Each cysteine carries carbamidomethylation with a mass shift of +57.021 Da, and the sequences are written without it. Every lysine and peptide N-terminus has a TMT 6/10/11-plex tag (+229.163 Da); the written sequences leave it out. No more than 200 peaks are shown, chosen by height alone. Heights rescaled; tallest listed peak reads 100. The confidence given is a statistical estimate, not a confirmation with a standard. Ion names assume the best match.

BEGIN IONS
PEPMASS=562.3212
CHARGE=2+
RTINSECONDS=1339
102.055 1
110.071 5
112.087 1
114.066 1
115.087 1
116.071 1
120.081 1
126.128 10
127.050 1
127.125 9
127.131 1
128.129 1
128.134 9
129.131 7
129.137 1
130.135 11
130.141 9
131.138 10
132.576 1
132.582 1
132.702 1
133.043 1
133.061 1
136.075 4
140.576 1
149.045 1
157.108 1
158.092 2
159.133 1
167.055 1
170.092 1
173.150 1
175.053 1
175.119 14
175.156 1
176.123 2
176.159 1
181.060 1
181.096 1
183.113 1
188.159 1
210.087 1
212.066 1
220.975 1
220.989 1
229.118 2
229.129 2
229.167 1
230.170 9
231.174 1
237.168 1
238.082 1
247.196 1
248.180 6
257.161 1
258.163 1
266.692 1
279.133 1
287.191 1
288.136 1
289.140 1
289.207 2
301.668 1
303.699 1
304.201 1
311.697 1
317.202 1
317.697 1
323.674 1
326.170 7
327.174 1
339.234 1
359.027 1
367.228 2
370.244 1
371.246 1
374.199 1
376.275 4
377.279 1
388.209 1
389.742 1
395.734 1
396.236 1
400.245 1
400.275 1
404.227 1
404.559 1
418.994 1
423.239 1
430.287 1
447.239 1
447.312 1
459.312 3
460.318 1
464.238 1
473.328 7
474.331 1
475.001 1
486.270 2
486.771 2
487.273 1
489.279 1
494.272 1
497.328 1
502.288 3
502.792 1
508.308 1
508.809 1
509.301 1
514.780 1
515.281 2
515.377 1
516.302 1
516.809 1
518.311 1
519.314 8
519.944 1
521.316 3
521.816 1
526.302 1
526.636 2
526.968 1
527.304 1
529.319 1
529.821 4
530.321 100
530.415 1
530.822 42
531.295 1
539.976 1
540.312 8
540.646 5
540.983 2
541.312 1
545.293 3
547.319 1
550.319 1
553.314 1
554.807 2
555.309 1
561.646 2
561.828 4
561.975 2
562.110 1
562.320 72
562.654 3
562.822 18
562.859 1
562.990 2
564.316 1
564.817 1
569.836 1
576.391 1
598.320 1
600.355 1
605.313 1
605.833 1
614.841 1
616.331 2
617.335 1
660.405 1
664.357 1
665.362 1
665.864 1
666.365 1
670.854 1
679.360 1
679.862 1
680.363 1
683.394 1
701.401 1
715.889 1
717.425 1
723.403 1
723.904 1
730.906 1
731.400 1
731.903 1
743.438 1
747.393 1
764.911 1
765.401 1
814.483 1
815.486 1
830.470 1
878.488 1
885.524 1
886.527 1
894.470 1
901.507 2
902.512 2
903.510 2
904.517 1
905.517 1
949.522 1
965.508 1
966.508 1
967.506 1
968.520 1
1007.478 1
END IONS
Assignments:
112.087 → immonium R-NH3
126.128 → reporter ion
127.125 → reporter ion
127.131 → reporter ion
128.129 → reporter ion
128.134 → reporter ion
129.131 → reporter ion
129.137 → reporter ion
130.135 → reporter ion
130.141 → reporter ion
131.138 → reporter ion
157.108 → y1-H2O
158.092 → y1-NH3
175.119 → y1
176.123 → y1 isotope
229.129 → y2-NH3
230.170 → whole tag
231.174 → whole tag isotope
289.207 → a1
317.202 → b1
404.227 → y7 2+
464.238 → b2
529.319 → y5-H2O
530.321 → p-CH4SO 2+
530.822 → p-CH4SO 2+ isotope
547.319 → y5
553.314 → p-H2O 2+
562.320 → p 2+
562.822 → p 2+ isotope
600.355 → b4-CH4SO
660.405 → y6
664.357 → b4
701.401 → b5-CH4SO
743.438 → y7-CH4SO
747.393 → b5-H2O
765.401 → b5
814.483 → b6-CH4SO
815.486 → b6-CH4SO isotope
878.488 → b6
885.524 → b7-CH4SO
886.527 → b7-CH4SO isotope
949.522 → b7
Proposed peptide: SM[+15.9949]ISTLAR
Probability: 90%
Close rivals: none found
Elemental formula: C44[13C]4H87N12[15N]O15S; Calculated mass: 1122.6270 Da; Bond coverage: 7 of 7; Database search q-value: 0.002; Taxon: Oceanidesulfovibrio marinus; Observed mass: 1122.628 Da; Stretches of unproven order: none

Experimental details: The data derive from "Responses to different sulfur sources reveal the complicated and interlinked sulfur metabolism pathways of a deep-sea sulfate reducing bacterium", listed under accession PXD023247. Sample source (organism): Oceanidesulfovibrio marinus. Experimental condition: run type: fraction series; strain: CS1; material: cells. The digesting enzyme was trypsin. Fragmentation: HCD; instrument: Q Exactive Plus.